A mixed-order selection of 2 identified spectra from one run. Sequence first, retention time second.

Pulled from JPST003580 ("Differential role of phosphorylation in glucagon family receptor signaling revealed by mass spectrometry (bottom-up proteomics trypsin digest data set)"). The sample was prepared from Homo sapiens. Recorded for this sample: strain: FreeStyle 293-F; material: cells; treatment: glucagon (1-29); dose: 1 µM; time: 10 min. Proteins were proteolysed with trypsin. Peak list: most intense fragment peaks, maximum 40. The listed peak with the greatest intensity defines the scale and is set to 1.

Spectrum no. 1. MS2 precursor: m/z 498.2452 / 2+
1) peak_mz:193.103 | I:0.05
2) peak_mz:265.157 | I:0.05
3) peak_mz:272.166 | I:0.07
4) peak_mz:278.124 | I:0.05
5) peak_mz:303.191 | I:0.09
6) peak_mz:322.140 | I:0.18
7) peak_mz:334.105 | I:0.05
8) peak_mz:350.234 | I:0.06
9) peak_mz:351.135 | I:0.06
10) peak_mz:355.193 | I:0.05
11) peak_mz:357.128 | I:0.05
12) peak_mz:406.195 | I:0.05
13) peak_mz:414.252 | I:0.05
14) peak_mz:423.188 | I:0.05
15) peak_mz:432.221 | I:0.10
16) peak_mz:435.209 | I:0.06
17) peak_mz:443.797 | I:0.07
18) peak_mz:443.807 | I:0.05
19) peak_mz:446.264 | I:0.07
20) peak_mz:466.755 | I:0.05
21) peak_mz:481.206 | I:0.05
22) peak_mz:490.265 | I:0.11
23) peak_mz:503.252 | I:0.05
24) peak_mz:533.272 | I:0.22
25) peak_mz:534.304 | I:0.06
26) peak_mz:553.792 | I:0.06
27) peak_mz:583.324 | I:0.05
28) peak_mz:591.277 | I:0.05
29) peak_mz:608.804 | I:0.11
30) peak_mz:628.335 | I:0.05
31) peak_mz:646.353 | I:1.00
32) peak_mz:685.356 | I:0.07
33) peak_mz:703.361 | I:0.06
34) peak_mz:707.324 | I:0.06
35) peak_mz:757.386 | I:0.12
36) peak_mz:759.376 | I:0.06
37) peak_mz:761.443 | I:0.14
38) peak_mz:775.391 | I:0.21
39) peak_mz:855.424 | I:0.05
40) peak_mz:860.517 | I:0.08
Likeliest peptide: (+57.02)-YEITEQR 0.85
Annotation:
1) peak_mz:193.103 | I:0.05 | annotation:n/a
2) peak_mz:265.157 | I:0.05 | annotation:n/a
3) peak_mz:272.166 | I:0.07 | annotation:n/a
4) peak_mz:278.124 | I:0.05 | annotation:n/a
5) peak_mz:303.191 | I:0.09 | annotation:n/a
6) peak_mz:322.140 | I:0.18 | annotation:a_2
7) peak_mz:334.105 | I:0.05 | annotation:n/a
8) peak_mz:350.234 | I:0.06 | annotation:n/a
9) peak_mz:351.135 | I:0.06 | annotation:n/a
10) peak_mz:355.193 | I:0.05 | annotation:n/a
11) peak_mz:357.128 | I:0.05 | annotation:n/a
12) peak_mz:406.195 | I:0.05 | annotation:n/a
13) peak_mz:414.252 | I:0.05 | annotation:n/a
14) peak_mz:423.188 | I:0.05 | annotation:n/a
15) peak_mz:432.221 | I:0.10 | annotation:y_3
16) peak_mz:435.209 | I:0.06 | annotation:n/a
17) peak_mz:443.797 | I:0.07 | annotation:n/a
18) peak_mz:443.807 | I:0.05 | annotation:n/a
19) peak_mz:446.264 | I:0.07 | annotation:n/a
20) peak_mz:466.755 | I:0.05 | annotation:n/a
21) peak_mz:481.206 | I:0.05 | annotation:n/a
22) peak_mz:490.265 | I:0.11 | annotation:n/a
23) peak_mz:503.252 | I:0.05 | annotation:n/a
24) peak_mz:533.272 | I:0.22 | annotation:y_4
25) peak_mz:534.304 | I:0.06 | annotation:n/a
26) peak_mz:553.792 | I:0.06 | annotation:n/a
27) peak_mz:583.324 | I:0.05 | annotation:n/a
28) peak_mz:591.277 | I:0.05 | annotation:n/a
29) peak_mz:608.804 | I:0.11 | annotation:n/a
30) peak_mz:628.335 | I:0.05 | annotation:y_5-H2O
31) peak_mz:646.353 | I:1.00 | annotation:y_5
32) peak_mz:685.356 | I:0.07 | annotation:n/a
33) peak_mz:703.361 | I:0.06 | annotation:n/a
34) peak_mz:707.324 | I:0.06 | annotation:n/a
35) peak_mz:757.386 | I:0.12 | annotation:y_6-H2O
36) peak_mz:759.376 | I:0.06 | annotation:n/a
37) peak_mz:761.443 | I:0.14 | annotation:n/a
38) peak_mz:775.391 | I:0.21 | annotation:y_6
39) peak_mz:855.424 | I:0.05 | annotation:n/a
40) peak_mz:860.517 | I:0.08 | annotation:n/a
Elution time: 22.4 minutes

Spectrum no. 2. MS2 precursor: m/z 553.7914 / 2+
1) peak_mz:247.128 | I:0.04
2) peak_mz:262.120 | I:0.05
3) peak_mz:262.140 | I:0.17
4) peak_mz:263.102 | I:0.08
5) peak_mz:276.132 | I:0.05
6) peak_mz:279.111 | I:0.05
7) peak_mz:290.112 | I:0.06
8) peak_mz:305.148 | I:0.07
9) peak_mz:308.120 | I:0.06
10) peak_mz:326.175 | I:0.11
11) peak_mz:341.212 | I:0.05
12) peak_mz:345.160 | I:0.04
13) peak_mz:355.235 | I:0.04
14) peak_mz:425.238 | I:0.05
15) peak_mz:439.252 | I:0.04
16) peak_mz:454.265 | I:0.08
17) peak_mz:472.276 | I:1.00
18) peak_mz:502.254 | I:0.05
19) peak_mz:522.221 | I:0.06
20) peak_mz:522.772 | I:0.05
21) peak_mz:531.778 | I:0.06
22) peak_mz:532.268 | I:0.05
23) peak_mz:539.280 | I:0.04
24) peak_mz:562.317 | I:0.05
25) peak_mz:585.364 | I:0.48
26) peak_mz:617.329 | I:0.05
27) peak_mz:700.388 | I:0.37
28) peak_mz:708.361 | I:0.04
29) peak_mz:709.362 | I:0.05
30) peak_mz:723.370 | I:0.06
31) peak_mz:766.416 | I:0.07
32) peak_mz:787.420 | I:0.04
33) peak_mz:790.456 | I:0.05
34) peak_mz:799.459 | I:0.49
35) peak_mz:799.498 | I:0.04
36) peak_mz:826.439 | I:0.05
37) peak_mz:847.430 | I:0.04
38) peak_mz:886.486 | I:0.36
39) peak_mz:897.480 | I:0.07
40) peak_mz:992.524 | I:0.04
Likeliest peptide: (+57.02)-YSVDIPLDK 0.85
Annotation:
1) peak_mz:247.128 | I:0.04 | annotation:n/a
2) peak_mz:262.120 | I:0.05 | annotation:n/a
3) peak_mz:262.140 | I:0.17 | annotation:y_2
4) peak_mz:263.102 | I:0.08 | annotation:n/a
5) peak_mz:276.132 | I:0.05 | annotation:n/a
6) peak_mz:279.111 | I:0.05 | annotation:n/a
7) peak_mz:290.112 | I:0.06 | annotation:b_2-H2O
8) peak_mz:305.148 | I:0.07 | annotation:n/a
9) peak_mz:308.120 | I:0.06 | annotation:b_2
10) peak_mz:326.175 | I:0.11 | annotation:n/a
11) peak_mz:341.212 | I:0.05 | annotation:n/a
12) peak_mz:345.160 | I:0.04 | annotation:n/a
13) peak_mz:355.235 | I:0.04 | annotation:n/a
14) peak_mz:425.238 | I:0.05 | annotation:int. VDIP
15) peak_mz:439.252 | I:0.04 | annotation:int. DIPL
16) peak_mz:454.265 | I:0.08 | annotation:y_4-H2O
17) peak_mz:472.276 | I:1.00 | annotation:y_4
18) peak_mz:502.254 | I:0.05 | annotation:n/a
19) peak_mz:522.221 | I:0.06 | annotation:b_4
20) peak_mz:522.772 | I:0.05 | annotation:n/a
21) peak_mz:531.778 | I:0.06 | annotation:n/a
22) peak_mz:532.268 | I:0.05 | annotation:n/a
23) peak_mz:539.280 | I:0.04 | annotation:n/a
24) peak_mz:562.317 | I:0.05 | annotation:n/a
25) peak_mz:585.364 | I:0.48 | annotation:y_5
26) peak_mz:617.329 | I:0.05 | annotation:n/a
27) peak_mz:700.388 | I:0.37 | annotation:y_6
28) peak_mz:708.361 | I:0.04 | annotation:n/a
29) peak_mz:709.362 | I:0.05 | annotation:n/a
30) peak_mz:723.370 | I:0.06 | annotation:n/a
31) peak_mz:766.416 | I:0.07 | annotation:n/a
32) peak_mz:787.420 | I:0.04 | annotation:n/a
33) peak_mz:790.456 | I:0.05 | annotation:n/a
34) peak_mz:799.459 | I:0.49 | annotation:y_7
35) peak_mz:799.498 | I:0.04 | annotation:n/a
36) peak_mz:826.439 | I:0.05 | annotation:n/a
37) peak_mz:847.430 | I:0.04 | annotation:n/a
38) peak_mz:886.486 | I:0.36 | annotation:y_8
39) peak_mz:897.480 | I:0.07 | annotation:n/a
40) peak_mz:992.524 | I:0.04 | annotation:n/a
Elution time: 43.7 minutes